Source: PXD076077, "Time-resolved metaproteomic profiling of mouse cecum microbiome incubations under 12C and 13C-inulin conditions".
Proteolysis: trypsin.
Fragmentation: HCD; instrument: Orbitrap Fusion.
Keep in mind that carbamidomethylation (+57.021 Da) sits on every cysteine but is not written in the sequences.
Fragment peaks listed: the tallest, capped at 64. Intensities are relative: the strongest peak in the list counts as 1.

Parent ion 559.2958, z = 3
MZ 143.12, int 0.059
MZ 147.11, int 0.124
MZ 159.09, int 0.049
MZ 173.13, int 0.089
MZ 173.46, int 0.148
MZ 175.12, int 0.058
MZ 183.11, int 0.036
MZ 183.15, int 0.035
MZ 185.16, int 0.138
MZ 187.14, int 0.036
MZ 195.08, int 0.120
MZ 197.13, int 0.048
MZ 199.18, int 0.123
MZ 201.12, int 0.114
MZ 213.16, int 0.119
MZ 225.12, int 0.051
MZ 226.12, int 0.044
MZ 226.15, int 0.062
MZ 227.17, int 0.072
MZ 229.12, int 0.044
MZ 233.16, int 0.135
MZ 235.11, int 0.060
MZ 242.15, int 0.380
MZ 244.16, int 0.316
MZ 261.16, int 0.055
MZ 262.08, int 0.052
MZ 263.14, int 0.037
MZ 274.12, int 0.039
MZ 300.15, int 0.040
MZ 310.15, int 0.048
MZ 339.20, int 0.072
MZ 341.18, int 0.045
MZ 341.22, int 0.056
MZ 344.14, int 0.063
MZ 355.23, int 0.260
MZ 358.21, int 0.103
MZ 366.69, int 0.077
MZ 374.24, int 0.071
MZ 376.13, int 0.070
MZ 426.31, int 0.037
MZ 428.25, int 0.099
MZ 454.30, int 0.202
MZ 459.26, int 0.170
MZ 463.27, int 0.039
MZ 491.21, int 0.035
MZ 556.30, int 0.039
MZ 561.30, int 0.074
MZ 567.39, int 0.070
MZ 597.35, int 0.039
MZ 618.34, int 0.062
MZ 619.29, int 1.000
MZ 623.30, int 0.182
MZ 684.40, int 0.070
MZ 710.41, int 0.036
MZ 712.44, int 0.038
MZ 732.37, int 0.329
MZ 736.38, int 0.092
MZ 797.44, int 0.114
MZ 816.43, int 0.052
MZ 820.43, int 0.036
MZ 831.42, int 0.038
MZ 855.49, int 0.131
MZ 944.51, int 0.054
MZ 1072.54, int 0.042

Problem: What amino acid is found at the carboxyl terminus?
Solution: Lysine, i.e. K.

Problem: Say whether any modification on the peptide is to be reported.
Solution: No, nothing to report.

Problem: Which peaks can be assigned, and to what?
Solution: 147.11 y1 +K | 244.16 y2 +P | 358.21 y3 +N | 459.26 y4 +T | 619.29 y5 +C | 310.15 y5(2+) | 732.37 y6 +I | 366.69 y6(2+) | 242.15 b2 +IQ | 355.23 b3 +I | 454.30 b4 +V | 567.39 b5 +L | 797.44 b7 +DD | 944.51 b8 +F | 226.15 y2-H2O | 341.18 y3-NH3 | 225.12 b2-NH3 | 426.31 a4 | 185.16 int IV-CO | 201.12 int LD-CO | 213.16 int IV | 229.12 int LD | 233.16 int FI-CO | 261.16 int FI | 262.08 int CT | 274.12 int IC | 341.22 int QIV | 344.14 int LDD | 376.13 int CTN | 491.21 int LDDF

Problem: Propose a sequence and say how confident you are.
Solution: IQIVLDDFICTNPK
Estimated probability: 0.99
Runners-up: none in contention

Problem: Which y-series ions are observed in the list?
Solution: y1, y2, y3, y4, y5 and y6.